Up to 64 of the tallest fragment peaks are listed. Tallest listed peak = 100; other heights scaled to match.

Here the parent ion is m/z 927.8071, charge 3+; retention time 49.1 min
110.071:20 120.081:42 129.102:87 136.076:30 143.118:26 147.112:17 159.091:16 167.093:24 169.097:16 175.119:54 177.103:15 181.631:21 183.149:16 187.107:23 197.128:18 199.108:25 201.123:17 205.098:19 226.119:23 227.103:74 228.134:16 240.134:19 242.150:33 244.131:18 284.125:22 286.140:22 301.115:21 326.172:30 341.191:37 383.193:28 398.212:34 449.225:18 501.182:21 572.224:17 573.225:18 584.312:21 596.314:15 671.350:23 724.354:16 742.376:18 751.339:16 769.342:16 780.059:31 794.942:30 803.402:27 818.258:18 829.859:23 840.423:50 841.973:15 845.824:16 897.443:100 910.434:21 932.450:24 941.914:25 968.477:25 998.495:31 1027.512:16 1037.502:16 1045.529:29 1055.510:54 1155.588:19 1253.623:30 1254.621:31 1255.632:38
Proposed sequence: FGVSAGLDGQIPEVGLSVSAPESSVGH[+57.0215]K, probability 0.40
Precursor neutral mass: 2780.399 Da
Marked peaks: 110.071 is imm. H, 120.081 is imm. F, 129.102 is y1-H2O, 147.112 is y1, 177.103 is a2, 205.098 is b2, 226.119 is int. GVS-H2O, 242.150 is int. AGL, 244.131 is int. GVS, 286.140 is int. GLD, 301.115 is int. DGQ, 326.172 is int. PEV, 341.191 is y2, 383.193 is int. PEVG, 398.212 is y3, 449.225 is y8 2+, 584.312 is y5, 671.350 is y6, 897.443 is y8, 932.450 is b10, 968.477 is y9, 1027.512 is b11-H2O, 1037.502 is y10-H2O, 1045.529 is b11, 1055.510 is y10, 1253.623 is b13-H2O, 1254.621 is b13-H2O iso1, 1255.632 is b13-H2O iso2

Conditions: Biological source: Mus musculus. Conditions of this sample: material: keratinocytes; genotype: Cre-inducible TurboID-MAP3K1 transgenic. Proteins were subjected to digestion with trypsin. Mass spectrometer Orbitrap Eclipse, fragmentation HCD.